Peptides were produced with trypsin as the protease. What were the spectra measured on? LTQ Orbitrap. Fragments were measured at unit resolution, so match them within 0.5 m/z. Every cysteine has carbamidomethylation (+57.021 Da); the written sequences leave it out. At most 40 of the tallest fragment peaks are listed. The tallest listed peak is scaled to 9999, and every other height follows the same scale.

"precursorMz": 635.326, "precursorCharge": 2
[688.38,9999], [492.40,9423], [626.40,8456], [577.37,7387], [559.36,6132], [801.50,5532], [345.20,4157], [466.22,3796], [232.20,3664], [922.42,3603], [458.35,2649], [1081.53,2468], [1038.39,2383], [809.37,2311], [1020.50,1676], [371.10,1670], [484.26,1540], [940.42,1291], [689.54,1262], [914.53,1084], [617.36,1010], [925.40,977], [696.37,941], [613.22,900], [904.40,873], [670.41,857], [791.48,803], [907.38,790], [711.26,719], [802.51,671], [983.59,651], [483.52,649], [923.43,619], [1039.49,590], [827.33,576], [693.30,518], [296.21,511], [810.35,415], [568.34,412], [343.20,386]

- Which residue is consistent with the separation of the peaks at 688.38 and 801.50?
  The match is leucine or isoleucine (L/I): gap 113.12, residue mass 113.08.

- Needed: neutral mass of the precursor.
  Evaluating 2 × (m/z − 1.00728) gives 1268.637 Da.

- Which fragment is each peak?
  232.20	y2
345.20	y3
371.10	b4-H3PO4
458.35	y4
484.26	b5-H3PO4
492.40	y9-H3PO4++
559.36	y5
613.22	b6-H3PO4
626.40	precursor-H2O++
670.41	y6-H2O
688.38	y6
689.54	y6 iso1
693.30	b6-H2O
711.26	b6
801.50	y7
802.51	y7 iso1
827.33	b8-H3PO4
907.38	b8-H2O
914.53	y8
925.40	b8
940.42	b9-H3PO4
983.59	y9-H3PO4
1020.50	b9-H2O
1038.39	b9
1039.49	b9 iso1
1081.53	y9

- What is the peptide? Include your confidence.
  TSS(+79.97)LLETLLGR
Chance of being right: 95%

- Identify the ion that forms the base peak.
  The ion observed at m/z 688.38 is y6. It represents the last 6 residues (ETLLGR), charge 1+.

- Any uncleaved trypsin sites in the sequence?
  Zero.